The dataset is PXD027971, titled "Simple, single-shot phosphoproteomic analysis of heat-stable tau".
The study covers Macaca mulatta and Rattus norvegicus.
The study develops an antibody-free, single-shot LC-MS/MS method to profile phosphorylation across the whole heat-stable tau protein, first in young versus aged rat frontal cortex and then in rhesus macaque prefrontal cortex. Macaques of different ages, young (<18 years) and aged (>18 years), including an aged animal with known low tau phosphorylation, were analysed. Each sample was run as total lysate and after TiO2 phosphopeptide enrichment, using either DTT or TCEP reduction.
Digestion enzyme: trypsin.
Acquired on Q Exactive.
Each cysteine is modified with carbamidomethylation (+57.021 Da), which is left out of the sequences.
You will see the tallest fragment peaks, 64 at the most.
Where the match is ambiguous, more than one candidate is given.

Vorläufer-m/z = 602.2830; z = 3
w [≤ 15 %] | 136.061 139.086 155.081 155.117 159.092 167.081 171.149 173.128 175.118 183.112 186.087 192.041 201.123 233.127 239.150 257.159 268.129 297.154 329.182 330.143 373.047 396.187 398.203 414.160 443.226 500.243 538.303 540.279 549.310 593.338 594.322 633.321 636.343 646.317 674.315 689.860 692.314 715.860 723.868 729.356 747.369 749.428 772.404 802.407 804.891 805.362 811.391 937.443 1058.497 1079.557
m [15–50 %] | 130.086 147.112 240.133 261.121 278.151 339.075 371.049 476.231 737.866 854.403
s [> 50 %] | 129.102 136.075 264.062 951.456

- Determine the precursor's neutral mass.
  From (m/z − 1.00728) × 3 we get 1803.827 Da.

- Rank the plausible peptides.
  YPS(ph)LGQKPGGSDFLMK [0.99]

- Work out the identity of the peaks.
  147.112 (y1), 278.151 (y2), 538.303 (y4), 854.403 (y8), 951.456 (y9), 476.231 (y9^2+), 1079.557 (y10), 540.279 (y10^2+), 261.121 (b2), 129.102 (y1-H2O), 130.086 (y1-NH3), 723.868 (y14-H3PO4^2+), 330.143 (b3-H3PO4), 443.226 (b4-H3PO4), 500.243 (b5-H3PO4), 233.127 (a2), 155.081 (int(PG)), 186.087 (int(GQ)), 257.159 (int(QK)), 414.160 (int(PGGSD)), 136.075 (imm. Y)